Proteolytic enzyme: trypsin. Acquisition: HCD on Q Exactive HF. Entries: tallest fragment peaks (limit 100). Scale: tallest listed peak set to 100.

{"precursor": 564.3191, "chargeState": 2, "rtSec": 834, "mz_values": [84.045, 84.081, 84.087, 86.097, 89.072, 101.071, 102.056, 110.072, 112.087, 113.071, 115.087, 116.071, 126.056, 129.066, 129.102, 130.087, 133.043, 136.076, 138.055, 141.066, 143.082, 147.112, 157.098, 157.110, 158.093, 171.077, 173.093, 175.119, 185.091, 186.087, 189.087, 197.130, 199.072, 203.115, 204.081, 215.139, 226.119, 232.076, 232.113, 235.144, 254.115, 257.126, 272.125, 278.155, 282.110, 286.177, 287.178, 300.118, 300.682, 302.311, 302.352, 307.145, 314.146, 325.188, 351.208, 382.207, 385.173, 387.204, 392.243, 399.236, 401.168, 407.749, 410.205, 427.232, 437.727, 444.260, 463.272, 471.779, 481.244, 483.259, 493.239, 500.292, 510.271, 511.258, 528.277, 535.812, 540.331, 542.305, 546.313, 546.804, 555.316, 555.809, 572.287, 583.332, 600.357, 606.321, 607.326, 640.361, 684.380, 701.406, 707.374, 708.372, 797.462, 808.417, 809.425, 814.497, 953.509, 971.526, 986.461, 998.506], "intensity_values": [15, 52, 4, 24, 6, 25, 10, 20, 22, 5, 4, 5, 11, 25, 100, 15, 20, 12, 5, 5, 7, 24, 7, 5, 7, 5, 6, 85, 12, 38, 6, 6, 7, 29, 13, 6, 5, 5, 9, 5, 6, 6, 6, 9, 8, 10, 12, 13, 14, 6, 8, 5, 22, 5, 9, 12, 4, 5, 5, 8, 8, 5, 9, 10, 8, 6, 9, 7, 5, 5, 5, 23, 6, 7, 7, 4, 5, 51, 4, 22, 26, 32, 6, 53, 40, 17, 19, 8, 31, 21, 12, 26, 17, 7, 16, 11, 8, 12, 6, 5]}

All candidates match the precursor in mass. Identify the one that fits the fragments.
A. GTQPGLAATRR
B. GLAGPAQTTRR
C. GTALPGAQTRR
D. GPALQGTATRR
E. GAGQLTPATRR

(E)

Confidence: almost certain
Ion assignments: 84.045 Imm-Q-NH3, 86.097 Imm-L/I, 101.071 a2, 112.087 Imm-R-NH3, 129.066 b2, 157.110 y1-H2O, 158.093 a3, 173.093 int AT, 175.119 y1, 186.087 b3, 197.130 int LT-H2O, 215.139 int LT, 257.126 int AGQ, 300.682 y5^2, 314.146 b4, 351.208 y6^2, 399.236 y7-NH3^2, 407.749 y7^2, 410.205 b5-NH3, 427.232 b5, 463.272 y8-NH3^2, 471.779 y8^2, 500.292 y9^2, 510.271 b6-H2O, 511.258 b6-NH3, 528.277 b6, 535.812 y10^2, 555.316 parent-H2O^2, 555.809 parent-NH3^2, 583.332 y5-NH3, 600.357 y5, 607.326 b7-H2O, 684.380 y6-NH3, 701.406 y6, 797.462 y7-NH3, 814.497 y7, 953.509 b10